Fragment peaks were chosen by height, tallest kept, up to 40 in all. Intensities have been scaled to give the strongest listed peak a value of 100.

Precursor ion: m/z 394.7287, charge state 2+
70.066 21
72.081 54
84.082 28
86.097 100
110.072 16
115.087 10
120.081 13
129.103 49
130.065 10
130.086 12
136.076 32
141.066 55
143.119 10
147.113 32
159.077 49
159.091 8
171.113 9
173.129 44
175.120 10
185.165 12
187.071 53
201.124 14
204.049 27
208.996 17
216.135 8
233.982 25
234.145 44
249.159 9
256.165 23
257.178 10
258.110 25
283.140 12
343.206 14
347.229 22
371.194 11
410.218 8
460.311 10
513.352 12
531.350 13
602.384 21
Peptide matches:
1. ADAALISK: secure, 99%
Theoretical neutral mass: 787.4440 Da
Precursor mass error: -1.4 ppm
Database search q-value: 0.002
Protein's organism: Mus musculus
Identified fragments: imm. K-NH3 at 84.082, imm. L/I at 86.097, y(1)-H2O at 129.103, y(1)-NH3 at 130.086, y(1) at 147.113, a(2) at 159.077, internal IS-CO at 173.129, b(2) at 187.071, internal IS at 201.124, y(2)-H2O at 216.135, y(2) at 234.145, internal AAL at 256.165, b(3) at 258.110, y(3) at 347.229, internal DAAL at 371.194, y(4) at 460.311, y(5) at 531.350, y(6) at 602.384

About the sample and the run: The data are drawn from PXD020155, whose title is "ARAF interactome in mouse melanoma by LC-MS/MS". The analysed material came from Mus musculus. The study asks which proteins bind ARAF in NRAS-mutated mouse melanoma cells. Endogenous ARAF was immunoprecipitated from ARAF-only cells (BRAF and CRAF double knockout, 5 replicates) and from control cells with shRNA knockdown of ARAF (4 replicates). The immune complexes were compared by label-free quantitative LC-MS/MS. Conditions of this sample: strain: NRAS-mutated mouse melanoma cells; material: cultured melanoma cells; medium: HAM F-12 with 10% fetal bovine serum; extract: anti-ARAF immunoprecipitation, on-bead tryptic digest. Cleaved with trypsin. The fragmentation method was HCD, and the measurements were made on Q Exactive HF-X.